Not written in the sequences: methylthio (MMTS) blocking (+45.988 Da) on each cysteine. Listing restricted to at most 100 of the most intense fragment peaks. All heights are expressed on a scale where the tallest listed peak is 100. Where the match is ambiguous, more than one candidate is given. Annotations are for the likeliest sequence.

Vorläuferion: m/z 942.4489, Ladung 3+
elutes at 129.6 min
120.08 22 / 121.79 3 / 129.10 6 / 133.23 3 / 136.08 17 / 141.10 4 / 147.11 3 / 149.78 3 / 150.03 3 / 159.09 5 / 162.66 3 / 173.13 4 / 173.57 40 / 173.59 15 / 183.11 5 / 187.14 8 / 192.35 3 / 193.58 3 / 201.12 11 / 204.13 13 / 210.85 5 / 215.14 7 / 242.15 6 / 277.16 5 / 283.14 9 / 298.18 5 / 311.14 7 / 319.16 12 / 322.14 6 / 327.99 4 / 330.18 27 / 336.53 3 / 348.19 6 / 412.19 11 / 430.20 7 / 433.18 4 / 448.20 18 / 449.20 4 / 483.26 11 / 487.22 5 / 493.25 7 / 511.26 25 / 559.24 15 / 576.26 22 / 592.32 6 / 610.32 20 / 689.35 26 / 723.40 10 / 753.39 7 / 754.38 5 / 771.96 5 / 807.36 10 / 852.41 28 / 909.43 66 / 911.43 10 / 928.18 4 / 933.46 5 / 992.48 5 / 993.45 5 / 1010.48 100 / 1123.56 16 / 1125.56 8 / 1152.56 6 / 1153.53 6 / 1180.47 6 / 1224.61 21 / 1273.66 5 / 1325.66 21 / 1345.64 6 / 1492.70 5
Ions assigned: 147.11 is y1; 204.13 is y2; 319.16 is y3; 448.20 is y4; 576.26 is y5; 689.35 is y6; 852.41 is y7; 909.43 is y8; 1010.48 is y9; 1123.56 is y10; 1224.61 is y11; 1325.66 is y12; 201.12 is b2; 348.19 is b3; 511.26 is b4; 610.32 is b5; 723.40 is b6; 129.10 is y1-H2O; 430.20 is y4-H2O; 559.24 is y5-NH3; 992.48 is y9-H2O; 993.45 is y9-NH3; 754.38 is y14-H2O^2; 183.11 is b2-H2O; 330.18 is b3-H2O; 493.25 is b4-H2O; 592.32 is b5-H2O; 173.13 is a2; 483.26 is a4; 187.14 is int. LT-CO; 215.14 is int. LT; 242.15 is int. LQ; 277.16 is int. YL; 283.14 is int. FY-CO; 311.14 is int. FY; 322.14 is int. TGY; 412.19 is int. TFY; 120.08 is imm. F; 136.08 is imm. Y
Putative IDs:
1) VTFYVLENGQCSLTTITGYLQEDGK - 99%
Calculated monoisotopic mass: 2824.3299 Da | Error: -1.8 ppm | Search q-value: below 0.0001 | Source protein: Predicted gene 5938 (Gm5938, A2AEN9) | Species: Mus musculus | Observed mass: 2824.325 Da

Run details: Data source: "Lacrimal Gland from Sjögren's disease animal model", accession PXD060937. Derived from Mus musculus. Sample conditions: material: lacrimal gland; strain: NOR/LtJ (NOD-derived); health: Sjögren's disease model (dry eye); time: 38 weeks of age; extract: urea lysate, S-Trap tryptic digest. The proteins were cleaved with trypsin. The spectra come from Orbitrap Fusion ETD, and fragmentation was by HCD.